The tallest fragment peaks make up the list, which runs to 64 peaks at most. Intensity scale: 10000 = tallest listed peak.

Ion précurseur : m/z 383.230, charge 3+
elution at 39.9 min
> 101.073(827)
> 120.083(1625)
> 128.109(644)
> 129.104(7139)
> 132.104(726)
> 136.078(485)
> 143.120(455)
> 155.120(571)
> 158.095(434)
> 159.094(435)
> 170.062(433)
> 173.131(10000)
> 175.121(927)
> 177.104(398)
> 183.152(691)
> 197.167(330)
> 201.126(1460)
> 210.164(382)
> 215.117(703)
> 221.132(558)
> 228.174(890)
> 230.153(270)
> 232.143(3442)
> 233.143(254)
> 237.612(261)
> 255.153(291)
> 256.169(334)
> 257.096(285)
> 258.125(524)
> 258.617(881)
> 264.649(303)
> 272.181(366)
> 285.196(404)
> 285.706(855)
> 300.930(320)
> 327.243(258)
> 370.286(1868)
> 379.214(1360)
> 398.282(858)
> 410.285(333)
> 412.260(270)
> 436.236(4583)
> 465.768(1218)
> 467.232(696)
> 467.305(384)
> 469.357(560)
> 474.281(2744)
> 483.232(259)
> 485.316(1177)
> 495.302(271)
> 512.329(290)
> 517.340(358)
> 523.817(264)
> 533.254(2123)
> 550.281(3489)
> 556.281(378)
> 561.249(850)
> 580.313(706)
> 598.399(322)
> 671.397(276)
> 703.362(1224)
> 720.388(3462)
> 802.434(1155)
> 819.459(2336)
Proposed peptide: TVKVGINGFGR
Confidence: high, 99%
Lower-ranked matches: none in contention
Intensity explained: 65% | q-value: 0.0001 | Precursor neutral mass: 1146.668 Da
Explained peaks:
120.083 immonium F
158.095 y1-17
173.131 a2
175.121 y1
201.126 b2
215.117 y2-17
228.174 int. VK
232.143 y2
285.196 int. KVG
327.243 int. VKV
379.214 y3
398.282 int. KVGI
410.285 b4-18
436.236 y4
465.768 y9-17^2
467.305 b5-18
474.281 y9^2
485.316 b5
523.817 y10^2
533.254 y5-17
550.281 y5
598.399 b6
703.362 y7-17
720.388 y7
802.434 y8-17
819.459 y8

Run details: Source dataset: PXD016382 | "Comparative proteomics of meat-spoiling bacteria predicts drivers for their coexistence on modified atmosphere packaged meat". Experimental condition: material: bacterial cells; medium: meat simulation medium; time: exponential growth phase. Cleaved with trypsin. Spectra were acquired by HCD fragmentation; the instrument was Q Exactive HF-X.